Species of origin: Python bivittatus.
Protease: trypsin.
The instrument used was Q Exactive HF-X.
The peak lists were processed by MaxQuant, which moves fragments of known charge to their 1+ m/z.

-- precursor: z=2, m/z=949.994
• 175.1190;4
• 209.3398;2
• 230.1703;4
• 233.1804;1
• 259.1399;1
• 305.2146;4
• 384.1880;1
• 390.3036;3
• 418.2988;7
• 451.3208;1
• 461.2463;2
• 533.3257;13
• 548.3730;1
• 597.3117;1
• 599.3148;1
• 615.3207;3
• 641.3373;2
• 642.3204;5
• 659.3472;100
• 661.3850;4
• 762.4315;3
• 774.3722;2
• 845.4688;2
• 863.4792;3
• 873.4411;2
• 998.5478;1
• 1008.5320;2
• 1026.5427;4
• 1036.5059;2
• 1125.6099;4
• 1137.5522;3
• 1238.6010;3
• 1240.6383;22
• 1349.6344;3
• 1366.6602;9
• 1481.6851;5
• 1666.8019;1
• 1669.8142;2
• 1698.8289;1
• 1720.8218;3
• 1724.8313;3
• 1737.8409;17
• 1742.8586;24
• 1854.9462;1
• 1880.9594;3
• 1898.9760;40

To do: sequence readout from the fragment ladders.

The precursor m/z of 949.994 at charge 2+ translates to a neutral mass of 1897.973 Da.

y fragments, read from the C-terminus, starting with one water and one proton (19.018):
y1 175.1190: +156.1012 = R
y? 461.2463: +286.1273 = an unassigned stretch
y? 659.3472: +198.1009 = a gap consistent with P + T
y? 774.3722: +115.0250 = D
y? 873.4411: +99.0689 = V
y? 1036.5059: +163.0648 = Y
y? 1137.5522: +101.0463 = T
y? 1238.6010: +101.0488 = T
y? 1366.6602: +128.0592 = Q
y? 1481.6851: +115.0249 = D
Final y -> MH+: 417.30 = L/I with the terminal +304.21

The b ladder begins at 1.007 (a proton) and is read from the N-terminus:
b1 418.2988: +417.2915 = L/I with the terminal +304.21
b2 533.3257: +115.0269 = D
b3 661.3850: +128.0593 = Q
b4 762.4315: +101.0465 = T
b5 863.4792: +101.0477 = T
b6 1026.5427: +163.0635 = Y
b7 1125.6099: +99.0672 = V
b8 1240.6383: +115.0284 = D

Putting the steps together: (tmtpro)-LDQTTYVD[198.1009][286.1273]R. This is not a full sequence. L stands for leucine or isoleucine, which have the same mass.

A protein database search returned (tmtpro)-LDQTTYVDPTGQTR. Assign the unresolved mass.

The gap of 198.1009 is PT, calculated 198.100.
The gap of 286.1273 is GQT, calculated 286.128.
The whole peptide comes to 1897.971 Da, against 1897.973 measured.

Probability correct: 99%
What each peak is: 175.1190 y1 | 259.1399 y2-NH3 | 305.2146 tag ion | 384.1880 internal-PTGQ | 390.3036 a1 | 418.2988 b1 | 461.2463 y4 | 533.3257 b2 | 641.3373 y6-H2O | 642.3204 y6-NH3 | 659.3472 y6 | 661.3850 b3 | 762.4315 b4 | 774.3722 y7 | 845.4688 b5-H2O | 863.4792 b5 | 873.4411 y8 | 998.5478 a6 | 1008.5320 b6-H2O | 1026.5427 b6 | 1036.5059 y9 | 1125.6099 b7 | 1137.5522 y10 | 1238.6010 y11 | 1240.6383 b8 | 1349.6344 y12-NH3 | 1366.6602 y12 | 1481.6851 y13 | 1898.9760 prec